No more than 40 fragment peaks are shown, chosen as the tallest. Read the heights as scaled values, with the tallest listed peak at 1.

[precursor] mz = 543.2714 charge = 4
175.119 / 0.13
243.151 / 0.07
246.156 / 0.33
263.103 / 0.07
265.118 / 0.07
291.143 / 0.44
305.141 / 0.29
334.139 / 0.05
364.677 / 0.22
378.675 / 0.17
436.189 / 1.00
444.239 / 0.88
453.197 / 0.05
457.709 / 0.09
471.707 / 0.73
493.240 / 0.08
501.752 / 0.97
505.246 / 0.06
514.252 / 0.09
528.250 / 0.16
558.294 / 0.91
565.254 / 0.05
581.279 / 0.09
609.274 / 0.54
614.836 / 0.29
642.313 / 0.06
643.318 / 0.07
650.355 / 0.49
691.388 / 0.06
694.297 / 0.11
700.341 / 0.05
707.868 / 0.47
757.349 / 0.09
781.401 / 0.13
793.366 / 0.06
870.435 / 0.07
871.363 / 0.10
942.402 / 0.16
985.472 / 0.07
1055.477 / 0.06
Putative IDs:
* ADREHFDALLN[Deamidated]GAVREEAR	0.99
Modified residues: deamidation on N11 | Calculated mass: 2169.0563 Da | Precursor mass error: +0.1 ppm | Matched intensity: 84% | Neutral mass: 2169.056 Da | Order not shown by the fragments: D2-H5, G12-E17
Annotation:
- 175.12: y1
- 246.16: y2
- 263.10: int(FD)
- 305.14: b5(2+)
- 334.14: int(FDA)
- 378.68: b6(2+)
- 436.19: b7(2+)
- 444.24: y8(2+)
- 471.71: b8(2+)
- 493.24: y9-NH3(2+)
- 501.75: y9(2+)
- 528.25: b9(2+)
- 558.29: y10(2+)
- 581.28: a5
- 609.27: b5
- 614.84: y11(2+)
- 643.32: y5-NH3
- 650.36: y12(2+)
- 700.34: y18(3+)
- 707.87: y13(2+)
- 781.40: y14(2+)
- 870.44: y8-NH3
- 871.36: b7
- 942.40: b8
- 985.47: y9-NH3

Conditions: Species: Cupriavidus necator H16. Recorded for this sample: strain: H16 (DSM 428); genome: GCA_000009285.2; material: whole cells; setting: chemostat steady state; medium: minimal medium, ammonium limitation (fructose carbon source); dilution rate: 0.20 per hour. For digestion, trypsin was used. The spectra come from Q Exactive HF, and fragmentation was by HCD.